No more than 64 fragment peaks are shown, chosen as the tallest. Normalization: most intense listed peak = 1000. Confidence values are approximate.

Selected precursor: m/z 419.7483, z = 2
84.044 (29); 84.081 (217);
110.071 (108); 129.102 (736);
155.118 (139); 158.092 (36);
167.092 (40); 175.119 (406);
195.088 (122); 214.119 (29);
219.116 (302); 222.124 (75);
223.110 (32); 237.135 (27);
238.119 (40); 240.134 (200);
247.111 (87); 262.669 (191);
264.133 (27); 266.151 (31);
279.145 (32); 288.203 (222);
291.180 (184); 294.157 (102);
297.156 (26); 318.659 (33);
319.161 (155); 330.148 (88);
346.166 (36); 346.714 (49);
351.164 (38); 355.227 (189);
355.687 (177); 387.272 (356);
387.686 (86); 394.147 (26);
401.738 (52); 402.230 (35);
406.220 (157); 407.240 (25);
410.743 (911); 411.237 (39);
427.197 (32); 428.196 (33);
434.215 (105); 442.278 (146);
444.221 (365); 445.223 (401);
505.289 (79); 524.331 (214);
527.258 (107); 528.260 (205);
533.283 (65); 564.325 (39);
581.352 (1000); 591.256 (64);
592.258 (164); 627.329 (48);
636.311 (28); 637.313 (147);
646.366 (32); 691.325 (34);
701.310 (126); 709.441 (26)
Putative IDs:
1. EKGHVLR (confident)
Theoretical neutral mass: 837.4821 Da; Explained intensity: 53%; Bonds covered: 6 of 6; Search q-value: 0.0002; Protein match: Chalcone isomerase domain-containing protein (KIW84_032202, A0A9D4XV48); Protein positions: 227-233; Observed mass: 837.482 Da
Annotation: 581.35 y5, 410.74 p-18^2, 175.12 y1, 387.27 y3, 288.20 y2, 84.08 imm(K-17), 524.33 y4, 240.13 b2-18, 262.67 y4^2, 355.23 y6^2, 291.18 y5^2, 195.09 internal GH, 110.07 imm(H), 434.22 b4-18, 294.16 internal GHV, 533.28 b5-18, 346.71 y6-17^2, 167.09 internal GH-28, 564.33 y5-17, 411.24 p-17^2, 158.09 y1-17, 646.37 b6-18, 84.04 imm(E-18), 237.14 internal HV, 709.44 y6, 297.16 b3-18, 407.24 internal GHVL

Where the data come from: Species of origin: Lathyrus oleraceus. The sample: material: chloroplast membrane fraction; extract: sucrose gradient membrane fraction, in-gel tryptic digest. The digestion used trypsin. Instrument for these spectra: Orbitrap Eclipse.